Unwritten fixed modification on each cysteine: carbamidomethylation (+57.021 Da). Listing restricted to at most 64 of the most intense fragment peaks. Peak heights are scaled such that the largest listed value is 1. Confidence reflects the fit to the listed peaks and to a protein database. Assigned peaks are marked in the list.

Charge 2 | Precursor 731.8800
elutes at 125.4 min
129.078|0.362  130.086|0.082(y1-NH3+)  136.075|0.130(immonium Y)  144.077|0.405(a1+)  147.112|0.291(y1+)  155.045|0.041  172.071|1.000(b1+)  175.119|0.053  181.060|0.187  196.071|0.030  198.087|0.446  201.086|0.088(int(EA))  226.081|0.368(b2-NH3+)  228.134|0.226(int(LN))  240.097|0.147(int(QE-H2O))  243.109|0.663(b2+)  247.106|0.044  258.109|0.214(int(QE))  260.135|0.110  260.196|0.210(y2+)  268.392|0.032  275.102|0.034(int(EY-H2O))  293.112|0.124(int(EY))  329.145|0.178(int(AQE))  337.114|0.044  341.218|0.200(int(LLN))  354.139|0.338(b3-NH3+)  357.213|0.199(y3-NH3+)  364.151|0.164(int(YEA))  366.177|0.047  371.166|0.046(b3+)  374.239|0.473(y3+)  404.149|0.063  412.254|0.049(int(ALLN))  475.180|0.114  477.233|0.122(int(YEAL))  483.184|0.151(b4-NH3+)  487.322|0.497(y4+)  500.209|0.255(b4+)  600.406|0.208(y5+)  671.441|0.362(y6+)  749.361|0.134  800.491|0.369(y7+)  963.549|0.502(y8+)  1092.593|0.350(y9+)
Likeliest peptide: (carb)-QAQEYEALLNIK
Confidence: 85%
Next best: none of these, 15%
Formula: C64H103N17O22
Intensity explained: 83%
Cleavages seen: 11 of 11
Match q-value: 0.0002
Protein: Keratin, type I cytoskeletal 18 (KRT18, P05783)
Residues: 359-370
Organism: Homo sapiens
Residues the ladder does not order: none

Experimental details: The sample was sourced from Homo sapiens. enzyme=trypsin. Instrument: Q Exactive.